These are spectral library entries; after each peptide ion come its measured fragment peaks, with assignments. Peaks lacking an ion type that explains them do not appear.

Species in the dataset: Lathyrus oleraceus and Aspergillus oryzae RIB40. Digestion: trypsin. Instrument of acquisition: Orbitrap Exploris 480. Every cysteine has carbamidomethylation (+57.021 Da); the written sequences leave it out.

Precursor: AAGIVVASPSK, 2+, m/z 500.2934
ion 129.103: 7 = y1-H2O
ion 130.087: 7 = y1-NH3
ion 143.082: 28 = b2
ion 143.118: 30 = GI-CO internal
ion 147.113: 11 = y1
ion 171.114: 6 = GI internal
ion 185.093: 5 = SP internal
ion 200.103: 44 = b3
ion 242.150: 5 = AGI internal
ion 270.182: 9 = GIV internal
ion 272.124: 14 = SPS internal
ion 285.192: 38 = a4
ion 313.186: 17 = b4
ion 331.197: 43 = y3
ion 357.212: 12 = VVAS internal
ion 384.263: 6 = a5
ion 412.255: 5 = b5
ion 418.231: 20 = y4
ion 489.268: 22 = y5
ion 588.335: 53 = y6
ion 669.398: 5 = b8
ion 687.405: 100 = y7
ion 800.492: 5 = y8
ion 857.513: 28 = y9
Confidence: firm, 99%

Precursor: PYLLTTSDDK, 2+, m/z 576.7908
ion 129.103: 20 = y1-H2O
ion 136.076: 20 = Imm-Y
ion 233.129: 100 = a2
ion 261.124: 62 = b2
ion 262.139: 30 = y2
ion 374.208: 35 = b3
ion 464.196: 18 = y4
ion 565.246: 28 = y5
ion 666.292: 56 = y6
ion 779.387: 45 = y7
ion 892.461: 68 = y8
ion 1055.529: 37 = y9
Confidence: firm, 99%

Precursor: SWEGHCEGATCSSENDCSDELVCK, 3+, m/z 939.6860
ion 133.044: 21 = Imm-C(cam)
ion 147.113: 31 = y1
ion 246.125: 16 = a2
ion 274.119: 18 = b2
ion 307.143: 100 = y2
ion 406.213: 29 = y3
ion 648.341: 22 = y5
ion 763.373: 18 = y6
ion 850.405: 23 = y7
ion 1010.422: 33 = y8
ion 1014.374: 48 = b9
ion 1125.459: 37 = y9
ion 1239.498: 34 = y10
Confidence: firm, 99%